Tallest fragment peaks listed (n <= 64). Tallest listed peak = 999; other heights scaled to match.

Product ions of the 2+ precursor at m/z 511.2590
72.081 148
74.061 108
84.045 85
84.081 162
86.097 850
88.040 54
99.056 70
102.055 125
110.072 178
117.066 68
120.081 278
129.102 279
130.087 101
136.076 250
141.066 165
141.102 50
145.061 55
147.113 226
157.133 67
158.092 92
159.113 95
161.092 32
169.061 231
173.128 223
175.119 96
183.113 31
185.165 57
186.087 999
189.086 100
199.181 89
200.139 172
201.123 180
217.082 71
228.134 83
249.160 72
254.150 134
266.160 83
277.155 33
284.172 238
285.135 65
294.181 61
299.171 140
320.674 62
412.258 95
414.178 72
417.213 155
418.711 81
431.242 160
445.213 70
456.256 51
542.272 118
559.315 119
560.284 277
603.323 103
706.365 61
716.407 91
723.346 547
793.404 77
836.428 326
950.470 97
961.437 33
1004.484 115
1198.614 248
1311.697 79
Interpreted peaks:
mz,ion
84.045,imm. E-18
84.081,imm. K-17
86.097,imm. L/I
102.055,imm. E
110.072,imm. H
120.081,imm. F
129.102,y1-18
130.087,y1-17
136.076,imm. Y
147.113,y1
158.092,a2
169.061,b2-17
186.087,b2
200.139,int NL-28
228.134,int NL
249.160,int LY-28
266.160,y2-18
277.155,int LY
284.172,y2
285.135,int FH
299.171,b3
414.178,int EFH
418.711,y6^2
431.242,y3
445.213,b4-17
542.272,y4-18
560.284,y4
723.346,y5
836.428,y6
950.470,y7
Interpretation: ANLYEFHK (almost certain)
Error: +0.6 ppm; Backbone bonds with an ion: 7 of 7; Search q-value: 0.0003; Observed mass: 1020.503 Da; Stretches of unproven order: none

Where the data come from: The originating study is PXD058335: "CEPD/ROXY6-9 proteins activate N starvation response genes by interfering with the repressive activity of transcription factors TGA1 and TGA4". Sample source (organism): Arabidopsis thaliana. Experimental condition: strain: Col-0; material: root; treatment: biotin 150 µM, 1 h; extract: streptavidin pull-down of biotinylated proteins. The proteins were cleaved with trypsin. The spectra were recorded on Q Exactive HF. Where isotope peaks gave a fragment's charge, it was converted to its singly charged m/z.